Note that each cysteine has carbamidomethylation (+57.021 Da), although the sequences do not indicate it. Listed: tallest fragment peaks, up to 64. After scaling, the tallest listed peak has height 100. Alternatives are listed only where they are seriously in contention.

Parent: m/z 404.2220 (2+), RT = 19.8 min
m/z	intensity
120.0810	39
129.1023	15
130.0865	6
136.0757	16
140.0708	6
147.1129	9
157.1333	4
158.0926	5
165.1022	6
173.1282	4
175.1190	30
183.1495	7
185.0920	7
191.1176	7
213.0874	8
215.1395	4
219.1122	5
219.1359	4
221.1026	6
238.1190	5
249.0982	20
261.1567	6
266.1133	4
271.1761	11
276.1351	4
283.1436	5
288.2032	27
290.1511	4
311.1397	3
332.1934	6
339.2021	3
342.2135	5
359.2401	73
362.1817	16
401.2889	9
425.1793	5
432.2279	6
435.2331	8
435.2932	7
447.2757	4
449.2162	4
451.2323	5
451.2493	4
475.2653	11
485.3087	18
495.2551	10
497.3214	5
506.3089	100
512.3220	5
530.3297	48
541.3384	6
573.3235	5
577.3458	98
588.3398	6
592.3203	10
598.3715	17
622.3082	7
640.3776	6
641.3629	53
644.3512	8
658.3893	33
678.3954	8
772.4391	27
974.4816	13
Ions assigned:
y1 +R	175.1190
y2 +L	288.2032
y3 +A	359.2401
y4 +F	506.3089
y5 +A	577.3458
y6 +T	678.3954
y1-NH3	158.0926
y2-NH3	271.1761
y3-NH3	342.2135
b2-H2O	213.0874
internal-AF-CO	191.1176
internal-AF	219.1122
internal-AFA	290.1511
imm(F)	120.0810
Interpretation: ETAFALR
Confidence in the match: 99%
Runners-up: none in contention
Calculated monoisotopic mass: 806.4287 Da
Precursor error: +1.0 ppm
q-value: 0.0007
From protein: Uncharacterized protein (CHLRE_13g568900v5, A8HS59)
Residues: 31-37
Precursor neutral mass: 806.429 Da

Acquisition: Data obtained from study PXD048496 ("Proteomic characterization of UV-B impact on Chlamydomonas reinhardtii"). The sample was sourced from Chlamydomonas reinhardtii. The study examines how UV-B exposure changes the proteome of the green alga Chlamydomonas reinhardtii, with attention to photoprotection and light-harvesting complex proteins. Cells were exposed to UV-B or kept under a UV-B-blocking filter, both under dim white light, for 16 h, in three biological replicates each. Proteins were cut into peptides with trypsin. The peptides were measured on Q Exactive HF.